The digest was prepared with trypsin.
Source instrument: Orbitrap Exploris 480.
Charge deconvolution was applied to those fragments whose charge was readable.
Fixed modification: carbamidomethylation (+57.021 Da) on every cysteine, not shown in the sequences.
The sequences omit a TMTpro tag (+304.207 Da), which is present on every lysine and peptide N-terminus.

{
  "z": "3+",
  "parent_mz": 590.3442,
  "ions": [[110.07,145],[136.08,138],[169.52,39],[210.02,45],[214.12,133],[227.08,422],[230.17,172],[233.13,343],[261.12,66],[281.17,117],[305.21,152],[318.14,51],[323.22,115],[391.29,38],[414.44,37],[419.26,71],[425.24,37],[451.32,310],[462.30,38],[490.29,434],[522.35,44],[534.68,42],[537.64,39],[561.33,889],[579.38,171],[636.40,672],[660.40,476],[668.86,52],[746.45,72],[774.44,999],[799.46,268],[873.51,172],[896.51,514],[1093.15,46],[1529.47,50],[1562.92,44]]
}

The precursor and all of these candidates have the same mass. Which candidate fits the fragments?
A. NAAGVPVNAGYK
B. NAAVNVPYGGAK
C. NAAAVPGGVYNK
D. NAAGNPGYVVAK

B.

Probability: 0.99
Matched peaks: {"b5": 774.44, "b3": 561.33, "y4": 636.40, "y6": 896.51, "b4": 660.40, "b2": 490.29, "PY-CO internal": 233.13, "y1": 451.32, "y5": 799.46, "b6": 873.51, "y3": 579.38, "tag ion": 305.21, "immonium Y": 136.08, "VN internal": 214.12, "a5": 746.45, "b1": 419.26, "PY internal": 261.12, "PYG internal": 318.14, "y2": 522.35, "a2": 462.30}